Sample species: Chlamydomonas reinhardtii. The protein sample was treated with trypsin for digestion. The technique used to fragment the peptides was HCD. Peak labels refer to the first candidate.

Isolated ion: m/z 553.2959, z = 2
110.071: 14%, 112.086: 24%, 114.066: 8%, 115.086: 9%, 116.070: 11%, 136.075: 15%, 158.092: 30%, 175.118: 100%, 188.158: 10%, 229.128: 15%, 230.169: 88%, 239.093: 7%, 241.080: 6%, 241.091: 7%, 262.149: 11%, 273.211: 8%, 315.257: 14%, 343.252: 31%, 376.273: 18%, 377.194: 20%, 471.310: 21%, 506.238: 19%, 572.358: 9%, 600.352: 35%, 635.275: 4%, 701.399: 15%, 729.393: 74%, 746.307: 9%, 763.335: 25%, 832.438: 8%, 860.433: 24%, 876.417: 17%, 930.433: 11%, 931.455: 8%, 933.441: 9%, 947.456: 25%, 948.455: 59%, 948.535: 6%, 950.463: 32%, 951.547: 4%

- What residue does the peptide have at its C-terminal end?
  Arginine, written R.

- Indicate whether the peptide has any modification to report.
  Yes. Present: a TMT 6/10/11-plex tag on the N-terminus.

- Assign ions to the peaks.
  y(1) 175.118
y(3) 377.194
y(4) 506.238
y(5) 635.275
y(6) 763.335
b(1) 343.252
b(2) 471.310
b(3) 600.352
b(4) 729.393
b(5) 860.433
y(1)-NH3 158.092
y(2)-NH3 229.128
y(6)-NH3 746.307
a(1) 315.257
a(3) 572.358
a(4) 701.399
a(5) 832.438
immonium R-NH3 112.086
whole tag 230.169

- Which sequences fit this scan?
  1) [TMT6plex]-LQEEMAR	0.99

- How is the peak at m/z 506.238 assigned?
  The peak at m/z 506.238 comes from y(4), that is, the last 4 residues (EMAR), charge 1+.

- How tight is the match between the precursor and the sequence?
  The theoretical value, m/z 553.2973, yields a relative error of -2.5 ppm.